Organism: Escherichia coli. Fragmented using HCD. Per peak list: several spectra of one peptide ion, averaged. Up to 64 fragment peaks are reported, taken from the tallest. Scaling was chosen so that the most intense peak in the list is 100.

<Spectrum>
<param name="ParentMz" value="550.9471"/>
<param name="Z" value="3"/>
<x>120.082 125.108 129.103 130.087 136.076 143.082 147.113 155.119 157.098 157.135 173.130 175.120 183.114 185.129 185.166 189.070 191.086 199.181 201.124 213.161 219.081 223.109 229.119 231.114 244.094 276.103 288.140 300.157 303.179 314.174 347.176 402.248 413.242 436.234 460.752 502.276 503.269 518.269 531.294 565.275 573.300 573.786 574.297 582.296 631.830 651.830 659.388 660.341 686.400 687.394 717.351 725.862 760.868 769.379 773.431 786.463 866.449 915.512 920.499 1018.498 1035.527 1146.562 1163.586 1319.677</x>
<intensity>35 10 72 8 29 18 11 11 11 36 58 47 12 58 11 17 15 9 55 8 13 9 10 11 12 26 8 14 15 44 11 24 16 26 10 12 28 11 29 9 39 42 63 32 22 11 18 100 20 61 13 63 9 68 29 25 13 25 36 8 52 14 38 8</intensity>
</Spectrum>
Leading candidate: LSMGVQDFNKEVQR (almost certain, 99%)
Modified residues: none
Molecular formula: C70H115N21O23S
Theoretical neutral mass: 1649.8195 Da
Protein match: Oxygen-independent coproporphyrinogen III oxidase (hemN, P32131)
Species: Escherichia coli
Order taken from the database: none
Peak labels:
m/z 660.341: y11++
m/z 129.103: internal GV-CO
m/z 769.379: y13++
m/z 725.862: y12++
m/z 173.130: a2
m/z 201.124: b2
m/z 1035.527: y8
m/z 175.120: y1
m/z 573.786: y9-NH3++
m/z 1163.586: y9
m/z 920.499: y7
m/z 120.082: Imm-F
m/z 582.296: y9++
m/z 773.431: y6
m/z 531.294: y4
m/z 276.103: internal SMG
m/z 402.248: y3
m/z 631.830: y10++
m/z 659.388: y5
m/z 189.070: internal MG
m/z 191.086: internal SM-CO
m/z 303.179: y2
m/z 1146.562: y9-NH3
m/z 219.081: internal SM
m/z 717.351: y12-NH3++
m/z 244.094: internal QD
m/z 183.114: b2-H2O
m/z 157.098: internal GV
m/z 518.269: y8++
m/z 651.830: y11-NH3++
m/z 229.119: internal EV
m/z 460.752: y7++
m/z 760.868: y13-NH3++
m/z 288.140: internal MGV
m/z 1319.677: y11
m/z 1018.498: y8-NH3